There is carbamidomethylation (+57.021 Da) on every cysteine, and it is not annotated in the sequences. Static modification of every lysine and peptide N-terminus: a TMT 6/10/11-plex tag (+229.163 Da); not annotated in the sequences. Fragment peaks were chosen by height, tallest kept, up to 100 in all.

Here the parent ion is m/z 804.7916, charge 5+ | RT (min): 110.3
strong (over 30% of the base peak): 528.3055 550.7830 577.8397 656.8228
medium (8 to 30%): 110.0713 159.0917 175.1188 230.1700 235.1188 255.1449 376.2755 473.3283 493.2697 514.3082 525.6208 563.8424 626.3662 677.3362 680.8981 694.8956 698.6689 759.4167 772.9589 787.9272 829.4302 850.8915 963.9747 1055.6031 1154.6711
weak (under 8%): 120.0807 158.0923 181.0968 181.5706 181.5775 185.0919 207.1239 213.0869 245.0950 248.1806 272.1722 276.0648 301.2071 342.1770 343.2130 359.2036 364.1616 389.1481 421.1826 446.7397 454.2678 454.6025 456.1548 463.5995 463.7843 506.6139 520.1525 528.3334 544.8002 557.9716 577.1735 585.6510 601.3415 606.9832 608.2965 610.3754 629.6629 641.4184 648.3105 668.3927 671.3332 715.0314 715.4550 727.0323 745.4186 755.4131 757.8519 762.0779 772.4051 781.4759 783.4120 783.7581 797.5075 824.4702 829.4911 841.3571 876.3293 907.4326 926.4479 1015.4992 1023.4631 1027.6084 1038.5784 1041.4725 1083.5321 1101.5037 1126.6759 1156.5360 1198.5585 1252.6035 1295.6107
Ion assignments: y1 +R = 175.1188; y2 +P = 272.1722; y3 +S = 359.2036; y7 = 772.4051; y8 +G = 829.4302; y9(2+) +R = 493.2697; y10(2+) +D = 550.7830; y11(2+) +D = 608.2965; y12(2+) +P = 656.8228; y14(2+) +SD = 757.8519; y15(2+) +W = 850.8915; y16(2+) +L = 907.4326; y17(2+) +L = 963.9747; y19(2+) +CD = 1101.5037; b1 +A = 301.2071; b4(2+) +LDR = 343.2130; b6(2+) +LQ = 463.7843; b7 +E = 1055.6031; b7(2+) = 528.3055; b8 +V = 1154.6711; b8(2+) = 577.8397; b9(2+) +P = 626.3662; b10(2+) +H = 694.8956; b10(3+) = 463.5995; b11(2+) +E = 759.4167; b11(3+) = 506.6139; b12(2+) +G = 787.9272; b12(3+) = 525.6208; b13(3+) +P = 557.9716; b14(3+) +M(+15.99) = 606.9832; b16(3+) +CD = 698.6689; y1-NH3 = 158.0923; y2-NH3 = 255.1449; y3-NH3 = 342.1770; y11-NH3 = 1198.5585; y12-NH3 = 1295.6107; y12-NH3(2+) = 648.3105; b4-NH3 = 668.3927; b5-NH3 = 781.4759; b7-NH3 = 1038.5784; a7 = 1027.6084; a8 = 1126.6759; internal SP = 185.0919; internal PH-CO = 207.1239; internal DP = 213.0869; internal PH = 235.1188; internal PM(+15.99) = 245.0950; internal CD = 276.0648; internal PHE = 364.1616; internal CDL = 389.1481; internal PHEG = 421.1826; internal PM(+15.99)CD = 520.1525; imm. H = 110.0713; imm. W = 159.0917; tag ion = 230.1700
What it could be:
* ALDRLQEVPHEGPM(+15.99)CDLLWSDPDDRGGWGISPR, 99%
Mods: oxidation on M14 | Calculated monoisotopic mass: 4018.9257 Da | Error: -1.0 ppm | Share of listed intensity explained: 72% | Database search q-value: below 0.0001 | Measured neutral mass: 4018.922 Da

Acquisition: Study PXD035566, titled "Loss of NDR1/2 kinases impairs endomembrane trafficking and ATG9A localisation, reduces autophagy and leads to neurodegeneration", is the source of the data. Sample origin: Mus musculus. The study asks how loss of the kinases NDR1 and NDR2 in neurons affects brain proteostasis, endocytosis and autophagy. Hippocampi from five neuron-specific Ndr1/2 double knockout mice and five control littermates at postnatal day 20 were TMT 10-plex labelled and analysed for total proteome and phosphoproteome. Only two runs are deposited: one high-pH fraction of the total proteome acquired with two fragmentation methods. Protein cleavage by trypsin. How were the spectra acquired? On Orbitrap Eclipse, using HCD.